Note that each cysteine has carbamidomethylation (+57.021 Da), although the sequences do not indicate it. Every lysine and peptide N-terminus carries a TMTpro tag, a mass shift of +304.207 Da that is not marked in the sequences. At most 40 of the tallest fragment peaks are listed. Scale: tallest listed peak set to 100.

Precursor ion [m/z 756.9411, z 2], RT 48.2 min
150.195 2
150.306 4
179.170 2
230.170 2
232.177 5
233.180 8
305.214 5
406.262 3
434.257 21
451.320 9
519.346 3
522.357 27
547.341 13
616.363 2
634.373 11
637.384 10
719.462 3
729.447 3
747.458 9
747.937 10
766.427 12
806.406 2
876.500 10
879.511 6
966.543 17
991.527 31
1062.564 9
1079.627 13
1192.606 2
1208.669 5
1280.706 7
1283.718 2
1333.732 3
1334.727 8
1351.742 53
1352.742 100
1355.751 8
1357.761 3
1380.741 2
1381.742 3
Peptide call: EISIEDAK [0.99]
Modifications: only the fixed ones | Elemental formula: C54[13C]14H115N11[15N]4O22 | Calculated monoisotopic mass: 1511.8692 Da | Precursor error: -1.0 ppm | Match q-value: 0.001 | Protein: Ryanodine receptor 2 (Ryr2, E9Q401) | Organism: Mus musculus | Stretches of unproven order: none
Assigned peaks:
150.195 2 ?
150.306 4 ?
179.170 2 ?
230.170 2 ?
232.177 5 ?
233.180 8 ?
305.214 5 whole tag
406.262 3 a(1)
434.257 21 b(1)
451.320 9 y(1)
519.346 3 a(2)
522.357 27 y(2)
547.341 13 b(2)
616.363 2 b(3)-18
634.373 11 b(3)
637.384 10 y(3)
719.462 3 a(4)
729.447 3 b(4)-18
747.458 9 b(4)
747.937 10 precursor-18(2+)
766.427 12 y(4)
806.406 2 ?
876.500 10 b(5)
879.511 6 y(5)
966.543 17 y(6)
991.527 31 b(6)
1062.564 9 b(7)
1079.627 13 y(7)
1192.606 2 ?
1208.669 5 ?
1280.706 7 ?
1283.718 2 ?
1333.732 3 ?
1334.727 8 ?
1351.742 53 ?
1352.742 100 ?
1355.751 8 ?
1357.761 3 ?
1380.741 2 ?
1381.742 3 ?

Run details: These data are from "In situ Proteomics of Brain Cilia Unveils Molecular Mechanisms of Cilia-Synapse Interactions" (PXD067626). This one is from Mus musculus. Recorded for this sample: extract: streptavidin-enriched biotinylated proteins; fraction: fraction 4. The proteins underwent trypsin digestion. Frag. method: HCD.